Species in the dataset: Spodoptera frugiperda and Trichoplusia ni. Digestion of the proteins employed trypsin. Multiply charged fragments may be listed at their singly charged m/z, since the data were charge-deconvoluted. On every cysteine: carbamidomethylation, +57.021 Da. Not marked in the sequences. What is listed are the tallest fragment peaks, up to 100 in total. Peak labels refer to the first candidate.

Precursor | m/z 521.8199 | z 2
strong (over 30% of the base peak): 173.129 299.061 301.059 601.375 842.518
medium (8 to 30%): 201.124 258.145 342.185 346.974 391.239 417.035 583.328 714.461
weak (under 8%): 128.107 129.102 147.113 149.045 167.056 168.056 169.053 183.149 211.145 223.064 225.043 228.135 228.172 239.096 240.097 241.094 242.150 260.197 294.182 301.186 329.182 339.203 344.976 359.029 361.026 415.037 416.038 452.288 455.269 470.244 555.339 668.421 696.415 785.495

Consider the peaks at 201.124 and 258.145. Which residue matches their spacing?
That is a gap of 57.021, so it matches glycine (G) (residue mass 57.021).

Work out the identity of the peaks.
129.102 = y1-H2O; 147.113 = y1; 173.129 = a2; 183.149 = internal LP-CO; 201.124 = b2; 211.145 = internal LP; 242.150 = internal LGA; 258.145 = b3; 260.197 = y2; 301.186 = a4; 329.182 = b4; 339.203 = internal GALP; 342.185 = internal PIM; 391.239 = y3; 455.269 = internal LPIM; 601.375 = y5; 714.461 = y6; 785.495 = y7; 842.518 = y8

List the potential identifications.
{"SLGALPIMIK": "very strong"}

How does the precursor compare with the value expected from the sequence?
Calc. m/z 521.8201, error -0.4 ppm.

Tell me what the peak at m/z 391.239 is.
The peak at m/z 391.239 comes from y3, that is, the last 3 residues (MIK), charge 1+.

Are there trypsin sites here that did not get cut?
None present.

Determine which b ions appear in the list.
b2, b3 and b4.